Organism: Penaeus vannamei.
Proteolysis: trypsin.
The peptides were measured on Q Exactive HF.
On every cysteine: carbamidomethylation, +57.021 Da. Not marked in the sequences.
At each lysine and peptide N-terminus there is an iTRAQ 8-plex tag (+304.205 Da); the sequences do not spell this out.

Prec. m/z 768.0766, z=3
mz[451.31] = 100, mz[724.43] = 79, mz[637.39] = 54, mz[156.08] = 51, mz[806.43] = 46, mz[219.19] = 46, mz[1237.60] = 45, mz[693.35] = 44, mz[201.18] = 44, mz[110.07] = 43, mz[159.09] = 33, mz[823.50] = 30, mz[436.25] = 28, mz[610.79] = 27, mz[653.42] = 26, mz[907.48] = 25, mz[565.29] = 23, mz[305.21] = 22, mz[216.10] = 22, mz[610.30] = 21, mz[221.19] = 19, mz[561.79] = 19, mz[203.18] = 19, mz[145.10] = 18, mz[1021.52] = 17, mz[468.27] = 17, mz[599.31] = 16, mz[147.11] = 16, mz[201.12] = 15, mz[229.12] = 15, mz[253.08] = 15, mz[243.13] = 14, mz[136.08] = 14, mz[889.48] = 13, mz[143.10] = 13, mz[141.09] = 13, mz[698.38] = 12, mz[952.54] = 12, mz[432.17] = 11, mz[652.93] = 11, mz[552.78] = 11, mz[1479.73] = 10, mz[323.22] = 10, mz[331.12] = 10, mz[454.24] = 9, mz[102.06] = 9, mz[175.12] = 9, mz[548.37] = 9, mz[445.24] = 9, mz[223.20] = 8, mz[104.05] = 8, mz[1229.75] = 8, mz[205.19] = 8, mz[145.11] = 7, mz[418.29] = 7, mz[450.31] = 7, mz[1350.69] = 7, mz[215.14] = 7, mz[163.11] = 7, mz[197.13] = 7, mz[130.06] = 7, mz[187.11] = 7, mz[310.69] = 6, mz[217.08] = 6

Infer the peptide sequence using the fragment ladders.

Charge 3+ and m/z 768.0766 put the neutral mass of the precursor at 2301.208 Da.

The y series goes from the C-terminus, and its starting value is water plus a proton (19.018):
y1 451.31: +432.29 = K(+304.21)
y2 637.39: +186.08 = W
y3 724.43: +87.04 = S
y4 823.50: +99.07 = V
y5 952.54: +129.04 = E
MH+ minus the last y ion: 1349.68 = residues left unassigned

The b series is read from the N-terminus and starts from a proton (1.007):
b1 436.25: +435.24 = M with the terminal +304.21
b2 565.29: +129.04 = E
b3 693.35: +128.06 = Q
b4 806.43: +113.08 = L/I
b5 907.48: +101.05 = T
b6 1021.52: +114.04 = N
b8 1237.60: +216.08 = a gap that could be D + T, or E + S
b9 1350.69: +113.09 = L/I
b10 1479.73: +129.04 = E

Result: MEQLTN{216.08}LEVSWK, incomplete where a mass is shown. L stands for leucine or isoleucine, which have the same mass.

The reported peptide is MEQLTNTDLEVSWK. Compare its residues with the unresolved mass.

TD weighs 216.075, for the gap of 216.08.
Calculated mass 2301.214 Da; observed 2301.208 Da.

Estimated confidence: 99%
Ion assignments: 451.31 (y1); 637.39 (y2); 724.43 (y3); 823.50 (y4); 952.54 (y5); 698.38 (y9(2+)); 436.25 (b1); 565.29 (b2); 693.35 (b3); 806.43 (b4); 907.48 (b5); 1021.52 (b6); 1237.60 (b8); 1350.69 (b9); 1479.73 (b10); 310.69 (y2-17(2+)); 889.48 (b5-18); 187.11 (internal VS); 197.13 (internal LT-18); 201.12 (internal DL-28); 215.14 (internal LT); 216.10 (internal TN); 217.08 (internal TD); 229.12 (internal DL); 243.13 (internal LE); 331.12 (internal NTD); 432.17 (internal TNTD); 102.06 (Imm-E); 104.05 (Imm-M); 159.09 (Imm-W)